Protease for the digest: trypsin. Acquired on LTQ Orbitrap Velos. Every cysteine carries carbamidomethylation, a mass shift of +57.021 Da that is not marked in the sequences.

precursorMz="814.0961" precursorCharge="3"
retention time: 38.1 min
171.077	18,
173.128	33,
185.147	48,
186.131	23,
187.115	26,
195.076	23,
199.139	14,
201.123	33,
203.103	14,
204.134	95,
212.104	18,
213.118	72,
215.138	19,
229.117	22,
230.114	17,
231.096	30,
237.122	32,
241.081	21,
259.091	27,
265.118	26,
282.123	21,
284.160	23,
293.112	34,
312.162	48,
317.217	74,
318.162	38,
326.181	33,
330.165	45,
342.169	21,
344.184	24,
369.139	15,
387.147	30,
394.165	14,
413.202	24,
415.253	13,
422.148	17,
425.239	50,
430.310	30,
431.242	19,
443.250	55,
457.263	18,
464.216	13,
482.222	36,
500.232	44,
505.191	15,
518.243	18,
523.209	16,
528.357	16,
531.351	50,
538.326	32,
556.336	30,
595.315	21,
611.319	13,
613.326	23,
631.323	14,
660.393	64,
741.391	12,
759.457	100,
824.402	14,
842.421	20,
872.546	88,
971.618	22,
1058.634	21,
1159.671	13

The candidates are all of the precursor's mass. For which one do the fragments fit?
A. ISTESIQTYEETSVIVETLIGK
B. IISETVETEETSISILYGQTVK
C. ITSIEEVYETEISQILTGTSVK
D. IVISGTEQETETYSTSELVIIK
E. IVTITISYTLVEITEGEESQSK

A - ISTESIQTYEETSVIVETLIGK.

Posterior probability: 99%
Fragment annotation: y7 at 759.46; y2 at 204.13; y8 at 872.55; y3 at 317.22; y6 at 660.39; internal IVET at 443.25; y5 at 531.35; internal ESI at 330.17; b5-H2O at 500.23; internal YE at 293.11; b2 at 201.12; a2 at 173.13; internal TY-CO at 237.12; internal TE at 231.10; y4 at 430.31; internal EE at 259.09; internal TY at 265.12; b4-H2O at 413.20; b3-H2O at 284.16; b6-H2O at 613.33; internal VE at 229.12; y9 at 971.62; internal EE-H2O at 241.08; y10 at 1058.63; b8-H2O at 842.42; internal TL at 215.14; b5 at 518.24; internal ETLI at 457.26; internal QT-H2O at 212.10; internal QT at 230.11; internal TE-CO at 203.10; b6 at 631.32; y11 at 1159.67; b7-H2O at 741.39